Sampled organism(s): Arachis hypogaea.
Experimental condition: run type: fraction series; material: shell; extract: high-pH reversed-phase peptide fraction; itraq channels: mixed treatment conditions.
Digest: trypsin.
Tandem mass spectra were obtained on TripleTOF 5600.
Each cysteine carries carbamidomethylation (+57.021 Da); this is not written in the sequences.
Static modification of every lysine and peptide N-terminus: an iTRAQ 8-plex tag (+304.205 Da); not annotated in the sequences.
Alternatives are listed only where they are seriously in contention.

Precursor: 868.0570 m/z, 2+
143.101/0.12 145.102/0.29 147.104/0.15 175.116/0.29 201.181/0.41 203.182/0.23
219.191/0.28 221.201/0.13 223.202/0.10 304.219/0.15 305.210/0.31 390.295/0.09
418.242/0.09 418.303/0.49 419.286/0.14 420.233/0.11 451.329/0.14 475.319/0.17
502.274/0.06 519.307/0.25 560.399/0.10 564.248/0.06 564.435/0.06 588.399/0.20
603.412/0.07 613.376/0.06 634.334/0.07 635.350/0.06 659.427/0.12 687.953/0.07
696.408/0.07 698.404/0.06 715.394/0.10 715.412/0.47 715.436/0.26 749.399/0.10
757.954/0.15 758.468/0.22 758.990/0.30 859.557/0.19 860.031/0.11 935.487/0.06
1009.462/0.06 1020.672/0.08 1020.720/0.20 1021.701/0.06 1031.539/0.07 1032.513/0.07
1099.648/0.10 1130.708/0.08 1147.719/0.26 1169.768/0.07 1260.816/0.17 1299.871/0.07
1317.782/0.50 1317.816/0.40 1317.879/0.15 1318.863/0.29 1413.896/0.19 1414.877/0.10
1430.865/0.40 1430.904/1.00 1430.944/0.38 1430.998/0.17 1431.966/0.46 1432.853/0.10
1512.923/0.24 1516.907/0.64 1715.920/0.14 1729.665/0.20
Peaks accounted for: 175.116: y1 +R | 418.242: y4 +GVS | 715.412: y7 +PVT | 1147.719: y8 +K | 1260.816: y9 +L | 1317.816: y10 +G | 418.303: b1 +L | 475.319: b2 +G | 588.399: b3 +L | 1020.720: b4 +K | 1317.879: b7 +PVT | 659.427: b7²⁺ | 687.953: b8²⁺ +G | 1299.871: b7-H2O | 390.295: a1 | 560.399: a3 | 859.557: p-NH3²⁺ | 603.412: GLK internal
Match: LGLKPVTGVSR, firm
Mods: only the fixed ones
Elemental formula: C64[13C]14H139N21[15N]2O20
Calculated monoisotopic mass: 1734.0977 Da
Precursor mass error: +1.0 ppm
Bonds covered: 7 of 10
Measured neutral mass: 1734.099 Da